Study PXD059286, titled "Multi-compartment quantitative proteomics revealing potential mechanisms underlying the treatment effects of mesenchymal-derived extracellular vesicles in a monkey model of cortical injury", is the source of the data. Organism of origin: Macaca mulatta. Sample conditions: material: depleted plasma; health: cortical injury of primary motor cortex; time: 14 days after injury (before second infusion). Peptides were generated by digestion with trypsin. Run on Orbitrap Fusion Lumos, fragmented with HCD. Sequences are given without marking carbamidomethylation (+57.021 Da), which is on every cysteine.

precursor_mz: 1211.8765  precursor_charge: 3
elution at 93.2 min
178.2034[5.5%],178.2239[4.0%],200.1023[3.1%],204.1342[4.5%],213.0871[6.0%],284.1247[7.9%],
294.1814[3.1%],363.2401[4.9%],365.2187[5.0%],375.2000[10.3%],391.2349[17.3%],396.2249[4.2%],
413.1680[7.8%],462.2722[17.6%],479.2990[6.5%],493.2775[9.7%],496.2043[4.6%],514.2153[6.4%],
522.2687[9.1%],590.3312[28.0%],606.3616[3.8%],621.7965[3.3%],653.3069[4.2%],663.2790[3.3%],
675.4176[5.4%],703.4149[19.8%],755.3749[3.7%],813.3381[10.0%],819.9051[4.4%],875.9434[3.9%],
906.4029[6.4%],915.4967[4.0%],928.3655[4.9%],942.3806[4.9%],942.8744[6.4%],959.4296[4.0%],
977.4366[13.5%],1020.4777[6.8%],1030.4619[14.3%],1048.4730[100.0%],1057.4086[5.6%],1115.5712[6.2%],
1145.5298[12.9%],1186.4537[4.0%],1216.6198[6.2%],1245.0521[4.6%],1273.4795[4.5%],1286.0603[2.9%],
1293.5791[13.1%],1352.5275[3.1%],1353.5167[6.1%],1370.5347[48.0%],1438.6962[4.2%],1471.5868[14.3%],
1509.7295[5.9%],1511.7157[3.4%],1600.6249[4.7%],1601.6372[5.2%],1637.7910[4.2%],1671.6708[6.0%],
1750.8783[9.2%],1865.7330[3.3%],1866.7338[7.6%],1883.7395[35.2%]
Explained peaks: 204.13 y2; 375.20 y4; 522.27 y5; 653.31 y6; 813.34 y7; 928.37 y8; 1057.41 y9; 1186.45 y10; 1273.48 y11; 1370.53 y12; 1471.59 y13; 1600.62 y14; 1671.67 y15; 1883.74 y17; 942.38 y17^2; 1245.05 y23^2; 1293.58 y24^2; 663.28 b6; 906.40 b9; 977.44 b10; 1048.47 b11; 1145.53 b12; 621.80 b13^2; 1438.70 b15; 1509.73 b16; 755.37 b16^2; 1637.79 b17; 1750.88 b18; 875.94 b18^2; 1352.53 y12-H2O; 1353.52 y12-NH3; 1865.73 y17-H2O; 1866.73 y17-NH3; 959.43 b10-H2O; 1030.46 b11-H2O; 1020.48 a11; 200.10 int(AQ); 213.09 int(PD); 284.12 int(PDA); 294.18 int(PPV); 365.22 int(PPVA); 391.23 int(PPPV); 396.22 int(PVAQ); 413.17 int(PDAE); 462.27 int(PPPVA); 493.28 int(PPVAQ); 514.22 int(PDAET); 590.33 int(PPPVAQ); 606.36 int(PPVAQL); 942.87 y17^2 M+1; 1601.64 y14 M+1
Plausible peptides: {"KCSGTEGSVAAPPPVAQLPDAETPSEEDCMFGNGK": "99%"}
PTMs: only the fixed ones
Molecular formula: C151H237N41O57S3
Monoisotopic mass: 3632.6069 Da
Cleavages seen: 23 of 34
Species: Macaca mulatta
Precursor neutral mass: 3632.608 Da
Order not shown by the fragments: K1-E6, G7-V9, P14-V15, P19-D20, G32-N33, G34-K35